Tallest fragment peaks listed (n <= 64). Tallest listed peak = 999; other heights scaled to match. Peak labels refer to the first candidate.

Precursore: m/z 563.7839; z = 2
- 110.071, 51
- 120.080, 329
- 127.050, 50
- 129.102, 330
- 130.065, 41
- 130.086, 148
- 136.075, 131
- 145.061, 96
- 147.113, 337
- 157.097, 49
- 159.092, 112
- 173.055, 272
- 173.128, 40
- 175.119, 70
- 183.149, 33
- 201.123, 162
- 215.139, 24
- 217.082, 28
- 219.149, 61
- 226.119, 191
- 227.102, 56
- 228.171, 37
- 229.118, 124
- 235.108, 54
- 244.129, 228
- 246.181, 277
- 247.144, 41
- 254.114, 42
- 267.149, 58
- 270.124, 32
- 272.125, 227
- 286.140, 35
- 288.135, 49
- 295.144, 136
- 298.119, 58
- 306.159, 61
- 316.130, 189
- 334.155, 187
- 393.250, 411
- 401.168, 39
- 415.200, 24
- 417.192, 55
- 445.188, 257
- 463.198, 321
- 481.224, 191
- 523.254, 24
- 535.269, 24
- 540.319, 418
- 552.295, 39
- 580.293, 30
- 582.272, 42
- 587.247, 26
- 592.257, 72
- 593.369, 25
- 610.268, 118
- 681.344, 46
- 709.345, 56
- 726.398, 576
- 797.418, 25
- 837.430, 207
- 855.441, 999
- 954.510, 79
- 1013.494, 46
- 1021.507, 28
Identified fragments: y(6) 855.441; y(5) 726.398; y(4) 540.319; y(3) 393.250; y(1) 147.113; y(1)-H2O 129.102; imm(F) 120.080; EWF internal 463.198; y(2) 246.181; b(2) 173.055; EWF-H2O internal 445.188; a(3) 244.129; b(3) 272.125; y(6)-H2O 837.430; WFF internal 481.224; EW internal 316.130; WF internal 334.155; VE-CO internal 201.123; y(1)-NH3 130.086; FF internal 295.144; VE internal 229.118; EWFF internal 610.268; imm(W) 159.092; a(2) 145.061; y(7) 954.510; WF-CO internal 306.159; FV-CO internal 219.149; FF-CO internal 267.149; EW-H2O internal 298.119; GV internal 157.097; EW-CO internal 288.135; b(3)-H2O 254.114; FV internal 247.144; b(4) 401.168; y(2)-H2O 228.171; GVE internal 286.140; WFFV internal 580.293; b(5) 587.247; VEW internal 415.200
Best hit: DGVEWFFVK (99%)
Monoisotopic mass: 1125.5495 Da | Measured neutral mass: 1125.553 Da | Order not fixed by the main ion series: D1-G2

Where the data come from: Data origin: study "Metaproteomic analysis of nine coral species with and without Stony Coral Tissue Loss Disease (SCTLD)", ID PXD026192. The sample: organism: Pseudodiploria clivosa; material: coral nubbin (tissue with skeleton). Digestion: trypsin. These spectra were measured on Orbitrap Fusion Lumos.